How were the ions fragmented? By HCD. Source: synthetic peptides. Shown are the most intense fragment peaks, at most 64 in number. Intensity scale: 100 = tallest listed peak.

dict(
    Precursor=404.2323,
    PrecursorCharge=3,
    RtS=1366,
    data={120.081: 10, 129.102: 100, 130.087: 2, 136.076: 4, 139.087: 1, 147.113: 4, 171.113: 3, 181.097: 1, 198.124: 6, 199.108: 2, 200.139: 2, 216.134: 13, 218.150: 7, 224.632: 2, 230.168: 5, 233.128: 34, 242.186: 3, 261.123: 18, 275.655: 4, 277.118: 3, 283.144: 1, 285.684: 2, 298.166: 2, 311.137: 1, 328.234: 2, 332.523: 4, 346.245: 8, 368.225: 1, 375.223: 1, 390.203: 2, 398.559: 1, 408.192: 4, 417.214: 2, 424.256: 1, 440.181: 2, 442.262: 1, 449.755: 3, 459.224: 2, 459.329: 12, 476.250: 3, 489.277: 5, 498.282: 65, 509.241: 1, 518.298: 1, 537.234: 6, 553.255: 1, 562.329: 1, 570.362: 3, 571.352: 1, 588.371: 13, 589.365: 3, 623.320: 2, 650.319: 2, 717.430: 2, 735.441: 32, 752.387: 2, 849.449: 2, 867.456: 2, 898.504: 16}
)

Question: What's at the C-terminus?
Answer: Residue: lysine (K).

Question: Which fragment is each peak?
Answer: 147.113 [y1 +K]; 218.150 [y2 +A]; 346.245 [y3 +K]; 459.329 [y4 +L]; 230.168 [y4 2+]; 588.371 [y5 +E]; 735.441 [y6 +F]; 368.225 [y6 2+]; 898.504 [y7 +Y]; 449.755 [y7 2+]; 498.282 [y8 2+ +P]; 332.523 [y8 3+]; 562.329 [y9 2+ +K]; 375.223 [y9 3+]; 216.134 [b2 +SK]; 476.250 [b4 +PY]; 623.320 [b5 +F]; 129.102 [y1-H2O]; 130.087 [y1-NH3]; 200.139 [y2-H2O]; 328.234 [y3-H2O]; 570.362 [y5-H2O]; 285.684 [y5-H2O 2+]; 717.430 [y6-H2O]; 489.277 [y8-H2O 2+]; 198.124 [b2-H2O]; 199.108 [b2-NH3]; 459.224 [b4-NH3]; 398.559 [precursor-NH3 3+]; 233.128 [internal-PY-CO]; 242.186 [internal-LK]; 261.123 [internal-PY]; 277.118 [internal-FE]; 283.144 [internal-YF-CO]; 311.137 [internal-YF]; 390.203 [internal-FEL]; 408.192 [internal-PYF]; 440.181 [internal-YFE]; 442.262 [internal-ELKA]; 518.298 [internal-FELK]; 537.234 [internal-PYFE]; 650.319 [internal-PYFEL]; 120.081 [Imm-F]; 136.076 [Imm-Y]

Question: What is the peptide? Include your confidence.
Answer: SKPYFELKAK
Confidence in the match: near certain